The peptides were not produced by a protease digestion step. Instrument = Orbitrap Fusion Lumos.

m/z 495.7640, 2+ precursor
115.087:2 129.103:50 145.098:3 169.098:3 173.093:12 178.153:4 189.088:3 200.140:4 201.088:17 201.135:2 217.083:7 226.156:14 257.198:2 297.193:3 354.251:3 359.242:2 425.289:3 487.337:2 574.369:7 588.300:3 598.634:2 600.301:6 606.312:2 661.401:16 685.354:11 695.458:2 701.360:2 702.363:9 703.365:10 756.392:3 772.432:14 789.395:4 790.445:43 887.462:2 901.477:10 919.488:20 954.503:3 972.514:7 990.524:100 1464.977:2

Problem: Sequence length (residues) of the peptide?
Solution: 9 amino acid residues.

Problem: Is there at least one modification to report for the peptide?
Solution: Nope.

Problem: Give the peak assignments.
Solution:
  359.242 y3 +IRA
  487.337 y4 +K
  574.369 y5 +S
  661.401 y6 +S
  790.445 y7 +E
  919.488 y8 +E
  201.088 b2 +AE
  901.477 b8
  772.432 y7-18
  173.093 a2
  990.524 precursor

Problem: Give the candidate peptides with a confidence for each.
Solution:
#1 AEESSKIRA | 99%

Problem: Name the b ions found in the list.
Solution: b2 and b8.

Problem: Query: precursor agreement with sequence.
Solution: A theoretical m/z of 495.7644 puts the error at -0.7 ppm.

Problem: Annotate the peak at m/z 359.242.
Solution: m/z 359.242 is identified as y3, representing the last 3 residues (IRA), charge 1+.